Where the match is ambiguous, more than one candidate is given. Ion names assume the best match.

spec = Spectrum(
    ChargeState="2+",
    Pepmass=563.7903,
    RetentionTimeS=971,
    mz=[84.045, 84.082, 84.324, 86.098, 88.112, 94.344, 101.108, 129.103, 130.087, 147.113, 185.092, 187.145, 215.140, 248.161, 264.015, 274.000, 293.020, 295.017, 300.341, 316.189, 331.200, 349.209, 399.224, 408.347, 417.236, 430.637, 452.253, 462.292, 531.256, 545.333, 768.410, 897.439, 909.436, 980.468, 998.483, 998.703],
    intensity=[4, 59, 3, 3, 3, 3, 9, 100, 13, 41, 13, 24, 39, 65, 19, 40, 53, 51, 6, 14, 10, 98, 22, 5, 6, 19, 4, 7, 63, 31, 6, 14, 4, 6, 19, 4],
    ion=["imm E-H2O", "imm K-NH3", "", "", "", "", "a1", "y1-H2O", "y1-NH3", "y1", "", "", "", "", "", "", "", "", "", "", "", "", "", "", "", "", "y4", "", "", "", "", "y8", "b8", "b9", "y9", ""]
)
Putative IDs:
1) KTSTQEYAAK | high
Monoisotopic mass: 1125.5666 Da; Precursor error: -0.5 ppm; Species: Mus musculus

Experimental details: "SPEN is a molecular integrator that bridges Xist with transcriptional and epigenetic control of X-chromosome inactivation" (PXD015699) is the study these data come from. Source organism: Mus musculus. Conditions of this sample: material: nuclear extract; extract: GFP-trap immunoprecipitate. Proteins were digested with trypsin. Recorded with HCD fragmentation (instrument: Q Exactive HF-X).